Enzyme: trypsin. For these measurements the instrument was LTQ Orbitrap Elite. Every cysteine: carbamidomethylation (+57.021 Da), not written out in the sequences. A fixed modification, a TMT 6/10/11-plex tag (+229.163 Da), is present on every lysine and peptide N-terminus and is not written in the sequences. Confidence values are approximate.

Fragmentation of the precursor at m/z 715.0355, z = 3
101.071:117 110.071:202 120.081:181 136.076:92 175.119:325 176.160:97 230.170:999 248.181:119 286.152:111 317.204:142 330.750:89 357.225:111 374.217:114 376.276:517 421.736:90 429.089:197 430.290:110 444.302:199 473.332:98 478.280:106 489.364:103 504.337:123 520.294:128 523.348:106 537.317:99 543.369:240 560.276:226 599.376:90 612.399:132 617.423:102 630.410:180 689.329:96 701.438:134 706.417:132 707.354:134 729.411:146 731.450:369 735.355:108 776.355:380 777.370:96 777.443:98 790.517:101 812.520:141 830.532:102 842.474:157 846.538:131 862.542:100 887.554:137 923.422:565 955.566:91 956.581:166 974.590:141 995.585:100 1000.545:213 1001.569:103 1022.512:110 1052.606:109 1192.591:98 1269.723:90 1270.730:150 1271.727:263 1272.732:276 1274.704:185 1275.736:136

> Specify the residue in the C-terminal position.
Arginine, R.

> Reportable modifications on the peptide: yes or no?
Yes, it is modified: oxidation on M9.

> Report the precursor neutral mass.
The neutral mass is 2142.085 Da, from (m/z − 1.00728) × 3.

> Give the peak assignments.
230.170 = cleaved tag, 923.422 = y8, 776.355 = y7, 731.450 = b5, 175.119 = y1, 543.369 = b3, 560.276 = y5, 444.302 = b2, 120.081 = imm(F), 630.410 = b4, 812.520 = b6-18, 974.590 = b8, 887.554 = b7, 612.399 = b4-18, 101.071 = imm(Q), 374.217 = y3, 286.152 = y2-17, 830.532 = b6, 689.329 = y6

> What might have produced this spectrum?
TLVSTVGSM[Oxidation]VFSEGEAQR (99%)

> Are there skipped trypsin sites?
None.

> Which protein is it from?
Ribosome-binding protein 1 (Rrbp1, F1M853), residues 702 to 719.